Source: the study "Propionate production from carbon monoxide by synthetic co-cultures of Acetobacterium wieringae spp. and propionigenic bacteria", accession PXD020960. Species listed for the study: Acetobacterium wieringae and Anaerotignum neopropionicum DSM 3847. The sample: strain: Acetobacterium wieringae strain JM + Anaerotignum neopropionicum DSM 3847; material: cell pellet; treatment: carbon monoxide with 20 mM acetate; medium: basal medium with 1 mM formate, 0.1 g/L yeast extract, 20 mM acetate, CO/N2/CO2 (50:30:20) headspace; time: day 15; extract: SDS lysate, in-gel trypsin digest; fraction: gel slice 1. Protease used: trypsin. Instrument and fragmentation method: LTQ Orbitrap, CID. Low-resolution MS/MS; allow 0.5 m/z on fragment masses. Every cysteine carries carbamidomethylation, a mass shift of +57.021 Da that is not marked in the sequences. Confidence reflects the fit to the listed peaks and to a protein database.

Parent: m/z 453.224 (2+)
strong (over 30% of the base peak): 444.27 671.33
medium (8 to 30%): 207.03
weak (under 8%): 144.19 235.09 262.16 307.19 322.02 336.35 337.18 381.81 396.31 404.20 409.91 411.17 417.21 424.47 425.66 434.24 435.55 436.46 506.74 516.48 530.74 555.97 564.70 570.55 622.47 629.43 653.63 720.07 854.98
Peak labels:
a2	207.03
b2	235.09
y6²⁺	409.91
prec-H2O²⁺	444.27
y5	671.33
Suggested sequence: SFTEFFK
Match probability: 75%
Runners-up: none found
Observed mass: 904.433 Da